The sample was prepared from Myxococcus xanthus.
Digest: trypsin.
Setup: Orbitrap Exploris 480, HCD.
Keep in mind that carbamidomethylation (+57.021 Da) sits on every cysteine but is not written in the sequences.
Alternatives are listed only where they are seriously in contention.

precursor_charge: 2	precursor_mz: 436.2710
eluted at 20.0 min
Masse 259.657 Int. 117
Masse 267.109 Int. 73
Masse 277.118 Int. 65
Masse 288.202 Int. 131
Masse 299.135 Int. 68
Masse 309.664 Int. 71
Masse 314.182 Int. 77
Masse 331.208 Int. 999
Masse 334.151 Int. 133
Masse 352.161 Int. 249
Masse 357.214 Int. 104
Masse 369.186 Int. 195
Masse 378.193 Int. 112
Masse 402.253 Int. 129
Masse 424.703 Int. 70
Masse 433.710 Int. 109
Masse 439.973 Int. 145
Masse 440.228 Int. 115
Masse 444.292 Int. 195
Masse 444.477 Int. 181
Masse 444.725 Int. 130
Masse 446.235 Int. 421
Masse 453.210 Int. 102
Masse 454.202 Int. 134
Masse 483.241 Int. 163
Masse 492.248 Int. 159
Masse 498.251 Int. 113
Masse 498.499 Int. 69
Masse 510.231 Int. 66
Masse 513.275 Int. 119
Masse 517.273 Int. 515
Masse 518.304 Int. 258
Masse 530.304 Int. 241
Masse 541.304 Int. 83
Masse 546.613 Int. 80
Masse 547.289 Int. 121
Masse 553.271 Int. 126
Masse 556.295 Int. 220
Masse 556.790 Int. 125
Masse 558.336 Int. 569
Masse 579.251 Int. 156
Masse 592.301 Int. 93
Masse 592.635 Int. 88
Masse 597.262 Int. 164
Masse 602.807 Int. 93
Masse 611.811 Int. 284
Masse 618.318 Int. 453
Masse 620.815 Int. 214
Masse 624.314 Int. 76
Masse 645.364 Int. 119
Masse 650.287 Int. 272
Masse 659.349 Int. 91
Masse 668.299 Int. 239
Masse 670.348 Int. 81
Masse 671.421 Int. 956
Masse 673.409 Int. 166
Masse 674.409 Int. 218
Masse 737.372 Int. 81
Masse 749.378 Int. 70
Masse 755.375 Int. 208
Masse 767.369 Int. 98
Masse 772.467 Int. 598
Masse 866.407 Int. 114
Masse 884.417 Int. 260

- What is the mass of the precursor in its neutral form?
  It comes to 870.527 Da, via (m/z − 1.00728) × 2.

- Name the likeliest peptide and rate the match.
  VTLNLGVR
Confidence: near certain, 99%

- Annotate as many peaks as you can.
  314.182 [y3-NH3], 331.208 [y3], 444.292 [y4], 541.304 [y5-NH3], 558.336 [y5], 671.421 [y6], 772.467 [y7]
Likely co-fragmented peptide: GIDVHTGSAVEKVEHTADGVR (5+, m/z 436.22): 446.235 [y4], 517.273 [y5], 618.318 [y6], 755.375 [y7], 767.369 [b8], 884.417 [y8]